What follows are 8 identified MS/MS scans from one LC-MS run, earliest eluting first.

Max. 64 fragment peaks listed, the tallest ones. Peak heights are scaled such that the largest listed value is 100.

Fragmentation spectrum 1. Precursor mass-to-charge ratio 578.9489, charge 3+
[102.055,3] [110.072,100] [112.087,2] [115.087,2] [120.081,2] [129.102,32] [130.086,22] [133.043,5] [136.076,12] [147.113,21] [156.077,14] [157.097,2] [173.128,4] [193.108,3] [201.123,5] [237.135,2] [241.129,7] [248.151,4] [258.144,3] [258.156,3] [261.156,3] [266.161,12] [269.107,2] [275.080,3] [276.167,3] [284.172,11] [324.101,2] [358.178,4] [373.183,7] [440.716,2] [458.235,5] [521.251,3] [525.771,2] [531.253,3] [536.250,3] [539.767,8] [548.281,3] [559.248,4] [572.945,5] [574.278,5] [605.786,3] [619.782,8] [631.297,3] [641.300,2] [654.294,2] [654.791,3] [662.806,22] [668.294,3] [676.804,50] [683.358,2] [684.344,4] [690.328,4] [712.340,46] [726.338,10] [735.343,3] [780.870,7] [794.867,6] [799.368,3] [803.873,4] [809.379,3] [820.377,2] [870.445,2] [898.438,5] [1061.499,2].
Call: TRDGERTVYC[+57.0215]NVHK
Confidence: confident
Other contenders: -
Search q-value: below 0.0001 | Stretches of unproven order: T1-R2, G4-E5, T7-V8
Ions assigned: 102.055: imm(E); 110.072: imm(H); 112.087: imm(R-NH3); 129.102: y(1)-H2O; 130.086: y(1)-NH3; 133.043: imm(C(cam)); 136.076: imm(Y); 147.113: y(1); 173.128: int TV-CO; 201.123: int TV; 237.135: int VH; 241.129: b(2)-NH3; 258.156: b(2); 266.161: y(2)-H2O; 275.080: int C[+57.0215]N; 284.172: y(2); 324.101: int YC[+57.0215]; 358.178: b(6) 2+; 373.183: b(3); 458.235: b(8) 2+; 531.253: b(9)-NH3 2+; 539.767: b(9) 2+; 559.248: b(5); 572.945: prec-H2O 3+; 619.782: b(10) 2+; 668.294: b(11)-NH3 2+; 676.804: b(11) 2+; 726.338: b(12) 2+; 794.867: b(13) 2+; 799.368: b(7)-NH3; 820.377: y(6); 898.438: b(8)-NH3; 1061.499: b(9)-NH3

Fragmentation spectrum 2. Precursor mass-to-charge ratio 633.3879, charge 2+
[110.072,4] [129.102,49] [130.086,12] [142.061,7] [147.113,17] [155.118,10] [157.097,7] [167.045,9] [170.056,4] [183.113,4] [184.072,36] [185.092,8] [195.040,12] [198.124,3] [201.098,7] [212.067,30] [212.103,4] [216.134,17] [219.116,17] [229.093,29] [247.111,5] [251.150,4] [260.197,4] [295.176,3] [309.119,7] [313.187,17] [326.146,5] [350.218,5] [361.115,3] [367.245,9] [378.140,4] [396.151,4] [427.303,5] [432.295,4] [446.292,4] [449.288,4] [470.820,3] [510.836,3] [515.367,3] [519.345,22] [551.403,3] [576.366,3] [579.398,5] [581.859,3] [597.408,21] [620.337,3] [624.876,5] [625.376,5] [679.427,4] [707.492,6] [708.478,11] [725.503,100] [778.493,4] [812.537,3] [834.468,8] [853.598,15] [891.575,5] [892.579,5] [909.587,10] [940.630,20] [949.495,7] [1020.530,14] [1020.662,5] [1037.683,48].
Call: NNPSKPLRVIK
Confidence: confident
Other contenders: -
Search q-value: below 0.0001 | Stretches of unproven order: P6-L7, R8-V9
Ions assigned: 129.102: y(1)-H2O; 130.086: y(1)-NH3; 147.113: y(1); 157.097: int PS-CO; 185.092: int PS; 198.124: int SK-H2O; 201.098: a(2); 212.067: b(2)-NH3; 212.103: int NP; 216.134: int SK; 229.093: b(2); 260.197: y(2); 295.176: int PSK-H2O; 309.119: b(3)-NH3; 313.187: int PSK; 326.146: b(3); 367.245: int PLR; 396.151: b(4)-NH3; 427.303: y(7) 2+; 470.820: y(8) 2+; 510.836: y(9)-NH3 2+; 515.367: y(4); 519.345: y(9) 2+; 576.366: y(10) 2+; 579.398: int PLRVI; 624.876: prec-NH3 2+; 625.376: prec-NH3 2+ 13C; 679.427: int PSKPLR; 708.478: y(6)-NH3; 725.503: y(6); 853.598: y(7); 940.630: y(8); 1020.662: y(9)-NH3; 1037.683: y(9)

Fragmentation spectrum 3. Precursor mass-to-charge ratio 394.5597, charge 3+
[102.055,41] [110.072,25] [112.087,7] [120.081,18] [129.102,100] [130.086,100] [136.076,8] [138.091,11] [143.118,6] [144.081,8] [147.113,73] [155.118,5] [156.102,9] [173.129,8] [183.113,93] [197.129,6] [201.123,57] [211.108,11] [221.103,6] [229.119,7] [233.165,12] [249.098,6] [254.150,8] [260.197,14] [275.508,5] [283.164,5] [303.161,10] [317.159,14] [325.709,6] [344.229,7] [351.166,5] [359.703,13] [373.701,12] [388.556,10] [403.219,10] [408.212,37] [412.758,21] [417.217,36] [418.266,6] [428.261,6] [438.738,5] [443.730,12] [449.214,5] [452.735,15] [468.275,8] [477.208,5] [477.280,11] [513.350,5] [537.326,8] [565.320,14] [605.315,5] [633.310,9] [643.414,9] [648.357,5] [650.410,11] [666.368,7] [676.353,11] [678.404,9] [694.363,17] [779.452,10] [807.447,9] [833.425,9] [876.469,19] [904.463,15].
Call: EVEHRLSALK
Confidence: confident
Other contenders: -
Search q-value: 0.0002 | Stretches of unproven order: E1-V2, R5-L6, S7-A8
Ions assigned: 102.055: a(1); 110.072: imm(H); 112.087: imm(R-NH3); 129.102: y(1)-H2O; 130.086: y(1)-NH3; 147.113: y(1); 201.123: a(2); 211.108: b(2)-H2O; 229.119: b(2); 260.197: y(2); 275.508: y(7) 3+; 317.159: b(5)-H2O 2+; 344.229: y(6) 2+; 373.701: b(6)-H2O 2+; 388.556: prec-H2O 3+; 412.758: y(7) 2+; 417.217: b(7)-H2O 2+; 418.266: y(4); 428.261: int RLSA; 452.735: b(8)-H2O 2+; 468.275: y(8)-H2O 2+; 477.208: b(4)-H2O; 477.280: y(8) 2+; 633.310: b(5)-H2O; 833.425: b(7)-H2O; 904.463: b(8)-H2O

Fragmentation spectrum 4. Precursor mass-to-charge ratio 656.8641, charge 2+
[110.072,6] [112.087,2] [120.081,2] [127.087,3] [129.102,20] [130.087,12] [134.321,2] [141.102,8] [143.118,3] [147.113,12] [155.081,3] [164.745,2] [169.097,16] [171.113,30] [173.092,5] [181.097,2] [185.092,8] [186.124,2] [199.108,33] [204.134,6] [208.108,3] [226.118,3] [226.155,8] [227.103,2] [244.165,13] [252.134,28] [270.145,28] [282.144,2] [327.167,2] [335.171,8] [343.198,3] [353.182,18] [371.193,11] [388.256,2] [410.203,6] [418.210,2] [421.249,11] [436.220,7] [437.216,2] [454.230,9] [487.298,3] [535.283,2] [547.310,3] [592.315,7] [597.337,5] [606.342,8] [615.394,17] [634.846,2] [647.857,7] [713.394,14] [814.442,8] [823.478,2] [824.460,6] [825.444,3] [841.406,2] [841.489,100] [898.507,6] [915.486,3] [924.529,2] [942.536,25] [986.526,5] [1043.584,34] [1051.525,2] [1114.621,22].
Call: TPATTPEARALGK
Confidence: confident
Other contenders: -
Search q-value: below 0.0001 | Stretches of unproven order: P6-E7, A8-R9, A10-L11
Ions assigned: 112.087: imm(R-NH3); 129.102: y(1)-H2O; 130.087: y(1)-NH3; 141.102: int PA-CO; 147.113: y(1); 155.081: int AT-H2O; 169.097: int PA; 171.113: a(2); 173.092: int AT; 181.097: b(2)-H2O; 186.124: y(2)-H2O; 199.108: b(2); 204.134: y(2); 227.103: int PE; 252.134: b(3)-H2O; 270.145: b(3); 343.198: a(4); 353.182: b(4)-H2O; 371.193: b(4); 388.256: y(4); 421.249: y(8) 2+; 454.230: b(5)-H2O; 597.337: y(12)-H2O 2+; 606.342: y(12) 2+; 615.394: y(6); 647.857: prec-H2O 2+; 823.478: y(8)-H2O; 824.460: y(8)-NH3; 841.489: y(8); 924.529: y(9)-H2O; 942.536: y(9); 1043.584: y(10); 1114.621: y(11)

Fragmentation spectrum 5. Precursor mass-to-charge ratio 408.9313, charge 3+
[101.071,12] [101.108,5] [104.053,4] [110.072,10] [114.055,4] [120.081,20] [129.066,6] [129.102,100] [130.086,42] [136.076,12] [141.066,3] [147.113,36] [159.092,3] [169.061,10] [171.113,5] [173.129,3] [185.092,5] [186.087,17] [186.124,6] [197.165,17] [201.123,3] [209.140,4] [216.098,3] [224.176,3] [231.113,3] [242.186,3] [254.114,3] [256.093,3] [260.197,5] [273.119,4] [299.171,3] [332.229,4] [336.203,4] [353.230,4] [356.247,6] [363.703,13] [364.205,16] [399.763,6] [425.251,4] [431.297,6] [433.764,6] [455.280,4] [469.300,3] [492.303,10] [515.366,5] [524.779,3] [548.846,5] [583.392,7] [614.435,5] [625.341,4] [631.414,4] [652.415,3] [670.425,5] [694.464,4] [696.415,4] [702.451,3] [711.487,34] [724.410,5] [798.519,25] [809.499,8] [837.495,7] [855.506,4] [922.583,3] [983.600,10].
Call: KIGQSPVRVLK
Confidence: confident
Other contenders: -
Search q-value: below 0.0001 | Stretches of unproven order: G3-Q4
Ions assigned: 101.071: imm(Q); 101.108: a(1); 129.102: y(1)-H2O; 130.086: y(1)-NH3; 147.113: y(1); 224.176: b(2)-H2O; 242.186: b(2); 260.197: y(2); 273.119: int GQS; 299.171: int IGQ; 353.230: int PVR; 356.247: y(6) 2+; 399.763: y(7) 2+; 425.251: b(8)-NH3 2+; 433.764: b(8) 2+; 455.280: y(8)-NH3 2+; 492.303: y(9) 2+; 515.366: y(4); 548.846: y(10) 2+; 614.435: y(5); 694.464: y(6)-NH3; 711.487: y(6); 798.519: y(7); 983.600: y(9)

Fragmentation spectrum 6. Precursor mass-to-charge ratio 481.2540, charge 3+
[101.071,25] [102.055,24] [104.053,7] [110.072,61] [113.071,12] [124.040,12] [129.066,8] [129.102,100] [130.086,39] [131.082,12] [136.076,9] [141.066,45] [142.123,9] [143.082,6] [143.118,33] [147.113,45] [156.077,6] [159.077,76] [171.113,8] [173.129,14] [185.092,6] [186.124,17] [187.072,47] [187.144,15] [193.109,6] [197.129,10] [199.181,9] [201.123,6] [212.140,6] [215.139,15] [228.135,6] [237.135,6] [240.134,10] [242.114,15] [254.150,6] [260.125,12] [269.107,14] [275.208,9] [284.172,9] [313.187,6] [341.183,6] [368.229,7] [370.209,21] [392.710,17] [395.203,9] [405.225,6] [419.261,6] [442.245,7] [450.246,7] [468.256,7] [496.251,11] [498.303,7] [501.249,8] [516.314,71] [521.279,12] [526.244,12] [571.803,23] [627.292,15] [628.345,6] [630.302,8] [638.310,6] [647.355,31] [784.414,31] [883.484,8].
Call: GEITGTVHMPSGKK
Confidence: confident
Other contenders: -
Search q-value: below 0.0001 | Stretches of unproven order: G1-E2, G5-T6, S11-G12
Ions assigned: 102.055: imm(E); 104.053: imm(M); 110.072: imm(H); 129.102: y(1)-H2O; 130.086: y(1)-NH3; 147.113: y(1); 159.077: a(2); 173.129: int TV-CO; 185.092: int PS; 186.124: int GK; 187.072: b(2); 187.144: int IT-CO; 197.129: int IT-H2O; 201.123: int TV; 215.139: int IT; 237.135: int VH; 242.114: int PSG; 260.125: int TGT; 269.107: int HM; 275.208: y(2); 370.209: int PSGK; 392.710: y(7) 2+; 395.203: int GTVH; 419.261: y(4); 442.245: y(8) 2+; 498.303: y(5)-H2O; 516.314: y(5); 521.279: y(10) 2+; 571.803: y(11) 2+; 628.345: y(12) 2+; 647.355: y(6); 784.414: y(7); 883.484: y(8)

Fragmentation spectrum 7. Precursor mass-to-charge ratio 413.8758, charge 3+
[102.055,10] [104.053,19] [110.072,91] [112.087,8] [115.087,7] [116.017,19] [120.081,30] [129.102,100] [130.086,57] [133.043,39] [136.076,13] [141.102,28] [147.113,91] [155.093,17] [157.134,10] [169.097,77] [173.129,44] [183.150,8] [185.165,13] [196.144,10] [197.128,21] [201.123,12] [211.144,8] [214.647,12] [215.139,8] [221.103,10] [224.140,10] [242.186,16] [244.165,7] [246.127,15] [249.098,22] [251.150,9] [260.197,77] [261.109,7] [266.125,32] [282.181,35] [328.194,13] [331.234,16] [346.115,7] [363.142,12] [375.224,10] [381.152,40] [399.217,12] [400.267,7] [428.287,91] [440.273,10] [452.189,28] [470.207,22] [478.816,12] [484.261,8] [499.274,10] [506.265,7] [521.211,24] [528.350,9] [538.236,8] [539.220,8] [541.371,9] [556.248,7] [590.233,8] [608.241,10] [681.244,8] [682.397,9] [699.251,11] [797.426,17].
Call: HQDASC[+57.0215]LPALK
Confidence: confident
Other contenders: -
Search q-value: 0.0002 | Stretches of unproven order: H1-Q2
Ions assigned: 110.072: imm(H); 129.102: y(1)-H2O; 130.086: y(1)-NH3; 133.043: imm(C(cam)); 141.102: int PA-CO; 147.113: y(1); 169.097: int PA; 183.150: int LP-CO; 211.144: int LP; 214.647: y(4) 2+; 242.186: y(2)-H2O; 249.098: b(2)-NH3; 260.197: y(2); 261.109: b(5)-H2O 2+; 266.125: b(2); 282.181: int LPA; 331.234: y(3); 363.142: b(3)-H2O; 381.152: b(3); 428.287: y(4); 452.189: b(4); 521.211: b(5)-H2O; 539.220: b(5); 541.371: y(5); 681.244: b(6)-H2O; 699.251: b(6)

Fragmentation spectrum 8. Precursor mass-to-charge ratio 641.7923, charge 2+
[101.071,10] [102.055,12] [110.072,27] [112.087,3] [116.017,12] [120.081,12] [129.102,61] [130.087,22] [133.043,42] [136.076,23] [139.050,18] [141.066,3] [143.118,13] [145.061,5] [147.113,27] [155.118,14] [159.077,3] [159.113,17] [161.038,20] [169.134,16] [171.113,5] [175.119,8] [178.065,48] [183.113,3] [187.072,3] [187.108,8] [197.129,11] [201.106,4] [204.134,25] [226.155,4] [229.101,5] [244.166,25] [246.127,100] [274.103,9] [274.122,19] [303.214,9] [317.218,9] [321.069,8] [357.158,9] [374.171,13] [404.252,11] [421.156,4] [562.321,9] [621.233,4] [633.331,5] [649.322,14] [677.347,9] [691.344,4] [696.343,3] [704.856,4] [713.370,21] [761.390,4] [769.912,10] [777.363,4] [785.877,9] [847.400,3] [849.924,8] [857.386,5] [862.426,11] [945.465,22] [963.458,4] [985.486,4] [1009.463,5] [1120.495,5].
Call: C[+57.0215]IM[+15.9949]GQDGTSLGK
Confidence: confident
Other contenders: -
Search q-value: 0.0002 | Stretches of unproven order: C1-I2, G4-Q5, G7-T8
Ions assigned: 101.071: imm(Q); 129.102: y(1)-H2O; 130.087: y(1)-NH3; 133.043: a(1); 147.113: y(1); 187.108: y(2)-NH3; 204.134: y(2); 246.127: a(2); 274.103: int DGT; 274.122: b(2); 317.218: y(3); 357.158: b(3)-CH4SO; 404.252: y(4); 421.156: b(3); 562.321: y(6); 677.347: y(7); 862.426: y(9); 945.465: y(10)-CH4SO; 1009.463: y(10)

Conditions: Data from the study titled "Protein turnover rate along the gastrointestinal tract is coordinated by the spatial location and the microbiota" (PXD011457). The sample was taken from Mus musculus. The sample: fraction: SAX fraction pH 11. enzyme=trypsin. Fragment ions were generated by HCD.